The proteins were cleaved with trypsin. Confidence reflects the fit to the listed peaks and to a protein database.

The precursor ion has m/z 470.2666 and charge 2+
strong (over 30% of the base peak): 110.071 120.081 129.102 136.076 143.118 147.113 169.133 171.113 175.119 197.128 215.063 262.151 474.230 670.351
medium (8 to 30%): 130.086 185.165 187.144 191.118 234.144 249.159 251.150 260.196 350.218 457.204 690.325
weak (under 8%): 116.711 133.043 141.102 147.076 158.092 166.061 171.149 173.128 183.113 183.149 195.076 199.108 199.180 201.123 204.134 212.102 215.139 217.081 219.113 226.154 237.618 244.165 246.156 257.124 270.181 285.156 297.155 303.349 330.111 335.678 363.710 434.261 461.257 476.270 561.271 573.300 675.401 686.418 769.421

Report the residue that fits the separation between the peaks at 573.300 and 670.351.
Peak-to-peak difference 97.051; matches proline (P), residue mass 97.053.

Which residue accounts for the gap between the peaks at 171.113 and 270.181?
Between the peaks lies a gap of 99.068, matching valine (V), for which the residue mass is 99.068.

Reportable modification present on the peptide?
No modification to report.

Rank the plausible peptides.
AVVPVPDSR - very strong

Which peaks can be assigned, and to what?
670.351 y(6), 171.113 b(2), 262.151 y(2), 143.118 a(2), 474.230 y(4), 175.119 y(1), 457.204 y(4)-NH3, 461.257 precursor-H2O^2+, 769.421 y(7), 237.618 y(4)^2+, 573.300 y(5), 335.678 y(6)^2+, 270.181 b(3), 158.092 y(1)-NH3

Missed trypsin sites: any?
No site was missed.

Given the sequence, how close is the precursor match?
The deviation from the calculated m/z of 470.2665 is +0.1 ppm.

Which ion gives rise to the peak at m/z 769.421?
The ion y(7) accounts for m/z 769.421: the last 7 residues (VPVPDSR), charge 1+.